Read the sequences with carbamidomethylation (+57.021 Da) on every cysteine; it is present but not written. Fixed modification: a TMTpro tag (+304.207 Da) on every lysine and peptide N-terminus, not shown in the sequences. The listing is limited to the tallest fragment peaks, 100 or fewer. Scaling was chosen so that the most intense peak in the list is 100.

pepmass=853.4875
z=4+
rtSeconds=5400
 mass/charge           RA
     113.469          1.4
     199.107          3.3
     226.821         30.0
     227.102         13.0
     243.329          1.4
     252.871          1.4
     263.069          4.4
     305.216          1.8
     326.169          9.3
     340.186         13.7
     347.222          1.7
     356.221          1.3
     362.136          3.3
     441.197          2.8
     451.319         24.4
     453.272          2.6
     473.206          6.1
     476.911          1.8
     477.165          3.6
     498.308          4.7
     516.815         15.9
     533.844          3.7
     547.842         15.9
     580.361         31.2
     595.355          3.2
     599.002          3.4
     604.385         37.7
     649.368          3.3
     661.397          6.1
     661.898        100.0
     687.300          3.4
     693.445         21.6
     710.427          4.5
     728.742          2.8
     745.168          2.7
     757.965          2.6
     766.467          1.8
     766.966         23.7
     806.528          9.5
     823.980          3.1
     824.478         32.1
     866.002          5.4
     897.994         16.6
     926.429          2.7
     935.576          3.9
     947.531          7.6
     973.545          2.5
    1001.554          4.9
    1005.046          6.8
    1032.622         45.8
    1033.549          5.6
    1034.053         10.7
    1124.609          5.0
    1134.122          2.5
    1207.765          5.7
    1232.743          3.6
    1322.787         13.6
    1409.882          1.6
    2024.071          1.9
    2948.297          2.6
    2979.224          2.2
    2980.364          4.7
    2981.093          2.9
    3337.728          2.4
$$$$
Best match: SKGNVIDPLDM[+15.9949]VDGISLPELLEK (almost certain)
Chemical formula: C133[13C]21H259N29[15N]6O47S
Precursor error: +0.3 ppm
Matched intensity: 83%
Backbone bonds with an ion: 18 of 22
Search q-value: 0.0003
What each peak is: internal PE-CO 199.11 | internal PE 227.10 | internal DM[+15.9949] 263.07 | tag ion 305.22 | internal IDP 326.17 | internal LPE 340.19 | y3++ 347.22 | internal DM[+15.9949]V 362.14 | internal DPLD 441.20 | y1 451.32 | internal LPEL 453.27 | internal PLDM[+15.9949] 473.21 | internal DM[+15.9949]VD 477.17 | b4++ 498.31 | y6++ 516.82 | b5++ 547.84 | y2 580.36 | b6++ 604.39 | b7++ 661.90 | internal PLDM[+15.9949]VD 687.30 | y3 693.45 | b8++ 710.43 | b9-H2O++ 757.97 | b9++ 766.97 | y4 806.53 | b10++ 824.48 | b11++ 897.99 | y5 935.58 | b12++ 947.53 | b13++ 1005.05 | y6 1032.62 | b14++ 1033.55 | b14++ 13C 1034.05 | b16-H2O++ 1124.61 | b6 1207.77 | y8 1232.74 | b7 1322.79

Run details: The peptides result from digestion with trypsin. Acquisition was done on Orbitrap Fusion Lumos.